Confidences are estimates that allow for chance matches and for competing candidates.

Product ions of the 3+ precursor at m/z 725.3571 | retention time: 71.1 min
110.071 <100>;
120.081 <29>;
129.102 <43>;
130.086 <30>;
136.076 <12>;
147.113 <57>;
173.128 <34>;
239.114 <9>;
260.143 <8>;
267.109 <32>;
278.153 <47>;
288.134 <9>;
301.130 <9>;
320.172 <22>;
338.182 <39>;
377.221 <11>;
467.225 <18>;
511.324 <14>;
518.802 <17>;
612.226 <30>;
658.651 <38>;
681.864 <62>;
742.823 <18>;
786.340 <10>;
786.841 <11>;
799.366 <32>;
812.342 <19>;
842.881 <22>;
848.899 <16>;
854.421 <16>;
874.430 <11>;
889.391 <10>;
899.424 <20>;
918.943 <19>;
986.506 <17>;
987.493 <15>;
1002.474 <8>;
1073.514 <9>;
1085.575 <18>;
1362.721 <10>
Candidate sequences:
1. SIHETEDPNDNRYLLVMK, very high
Mods: none | Elemental formula: C93H148N26O32S | Mass error: +1.0 ppm | Share of listed intensity explained: 74% | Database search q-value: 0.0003 | Protein match: Sodium/potassium-transporting ATPase subunit alpha (ATP1A3, F1MR06) | Measured neutral mass: 2173.049 Da | Specificity: one end was not made by the enzyme
Ion assignments:
110.071 <100> <immonium H>;
120.081 <29> <none>;
129.102 <43> <y1-H2O>;
130.086 <30> <y1-NH3>;
136.076 <12> <immonium Y>;
147.113 <57> <y1>;
173.128 <34> <a2>;
239.114 <9> <int(HE-CO)>;
260.143 <8> <y2-H2O>;
267.109 <32> <int(HE)>;
278.153 <47> <y2>;
288.134 <9> <none>;
301.130 <9> <none>;
320.172 <22> <b3-H2O>;
338.182 <39> <b3>;
377.221 <11> <y3>;
467.225 <18> <b4>;
511.324 <14> <none>;
518.802 <17> <y8^2>;
612.226 <30> <none>;
658.651 <38> <y16^3>;
681.864 <62> <y11^2>;
742.823 <18> <none>;
786.340 <10> <b13^2>;
786.841 <11> <b13^2+i>;
799.366 <32> <none>;
812.342 <19> <b7>;
842.881 <22> <b14^2>;
848.899 <16> <none>;
854.421 <16> <y14^2>;
874.430 <11> <none>;
889.391 <10> <none>;
899.424 <20> <b15^2>;
918.943 <19> <y15^2>;
986.506 <17> <none>;
987.493 <15> <none>;
1002.474 <8> <none>;
1073.514 <9> <none>;
1085.575 <18> <none>;
1362.721 <10> <y11>

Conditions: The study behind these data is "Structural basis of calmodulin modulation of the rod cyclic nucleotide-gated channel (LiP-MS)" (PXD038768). Sample organism: Bos taurus. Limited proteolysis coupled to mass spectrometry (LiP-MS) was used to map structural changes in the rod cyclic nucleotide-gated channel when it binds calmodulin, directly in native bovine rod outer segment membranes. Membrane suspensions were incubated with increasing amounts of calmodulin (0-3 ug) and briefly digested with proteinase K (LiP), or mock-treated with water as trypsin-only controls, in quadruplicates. Sample details: material: rod outer segment membranes. Cleaved with trypsin. Spectra were recorded on Orbitrap Exploris 480 using HCD fragmentation.